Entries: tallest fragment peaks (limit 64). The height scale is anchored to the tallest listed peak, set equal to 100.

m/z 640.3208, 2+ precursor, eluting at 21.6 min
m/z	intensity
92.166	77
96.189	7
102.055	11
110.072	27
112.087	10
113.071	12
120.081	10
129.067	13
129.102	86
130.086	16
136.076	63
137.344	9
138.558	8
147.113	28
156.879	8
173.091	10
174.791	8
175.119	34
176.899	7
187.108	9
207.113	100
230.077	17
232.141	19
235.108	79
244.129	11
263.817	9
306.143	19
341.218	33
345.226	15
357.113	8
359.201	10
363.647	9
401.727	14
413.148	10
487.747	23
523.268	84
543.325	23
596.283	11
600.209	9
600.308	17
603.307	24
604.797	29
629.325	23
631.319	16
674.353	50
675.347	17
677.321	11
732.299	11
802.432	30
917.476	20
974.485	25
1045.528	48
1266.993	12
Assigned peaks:
  175.119 y1
  232.141 y2
  345.226 y3
  603.307 y5
  674.353 y6
  802.432 y7
  401.727 y7^2
  917.476 y8
  974.485 y9
  487.747 y9^2
  1045.528 y10
  523.268 y10^2
  604.797 y11^2
  235.108 b2
  306.143 b3
  677.321 b7
  596.283 y11-17^2
  207.113 a2
  631.319 parent-18^2
  129.067 internal AG
  244.129 internal DK
  102.055 imm. E
  112.087 imm. R-17
  136.076 imm. Y
Putative peptide: AYAGDKAEEIGR
Confidence in the match: 99%
Could also be: none
Modifications: none | Chemical formula: C54H86N16O20 | Monoisotopic mass: 1278.6204 Da | Error: +5.2 ppm | Explained intensity: 59% | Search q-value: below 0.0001 | Precursor neutral mass: 1278.627 Da | Order taken from the database: none

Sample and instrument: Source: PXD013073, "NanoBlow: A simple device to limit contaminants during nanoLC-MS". The sample was taken from Mus musculus. Experimental condition: material: brain tryptic digest; dose: 100 ng peptide injected. Digestion enzyme: trypsin. Which instrument and fragmentation? Q Exactive and HCD.